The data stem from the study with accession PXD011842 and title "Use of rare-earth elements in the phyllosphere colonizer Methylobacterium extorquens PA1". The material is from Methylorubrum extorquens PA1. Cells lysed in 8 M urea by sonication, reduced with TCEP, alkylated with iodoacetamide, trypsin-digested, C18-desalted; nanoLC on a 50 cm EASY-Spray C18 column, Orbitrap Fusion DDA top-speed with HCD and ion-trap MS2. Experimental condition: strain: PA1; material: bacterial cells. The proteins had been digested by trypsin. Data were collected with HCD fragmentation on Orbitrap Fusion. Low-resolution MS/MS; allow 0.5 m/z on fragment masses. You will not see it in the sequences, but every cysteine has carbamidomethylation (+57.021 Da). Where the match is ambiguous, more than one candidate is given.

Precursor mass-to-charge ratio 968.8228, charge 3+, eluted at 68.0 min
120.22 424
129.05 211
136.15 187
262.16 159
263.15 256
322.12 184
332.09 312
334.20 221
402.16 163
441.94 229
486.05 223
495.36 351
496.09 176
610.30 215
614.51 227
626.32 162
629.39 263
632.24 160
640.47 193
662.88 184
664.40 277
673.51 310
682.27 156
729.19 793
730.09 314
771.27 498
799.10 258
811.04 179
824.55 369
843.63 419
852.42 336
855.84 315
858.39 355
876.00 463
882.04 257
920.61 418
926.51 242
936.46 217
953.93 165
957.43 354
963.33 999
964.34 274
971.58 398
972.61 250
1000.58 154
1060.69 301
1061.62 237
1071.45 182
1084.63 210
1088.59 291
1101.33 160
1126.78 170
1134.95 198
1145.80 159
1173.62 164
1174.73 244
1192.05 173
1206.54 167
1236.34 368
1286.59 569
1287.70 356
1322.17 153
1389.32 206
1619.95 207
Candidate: (fo)-AYATGPDKDLLLASDFNIKNPHYGQK
Assignment confidence: uncertain
Runners-up: none
Measured neutral mass: 2903.447 Da
Annotation: 332.09 (y3) | 495.36 (y4) | 632.24 (y5) | 729.19 (y6) | 843.63 (y7) | 971.58 (y8) | 1084.63 (y9) | 673.51 (y11++) | 1101.33 (y19++) | 824.55 (y22+++) | 1322.17 (y24++) | 263.15 (b2) | 334.20 (b3) | 1060.69 (b10) | 1173.62 (b11) | 1088.59 (b20++) | 920.61 (b25+++) | 614.51 (y5-H2O) | 1286.59 (b12 or y23++) | 120.22 (immonium F) | 136.15 (immonium Y) | 730.09 (y6 isotope) | 972.61 (y8 isotope) | 1061.62 (b10 isotope)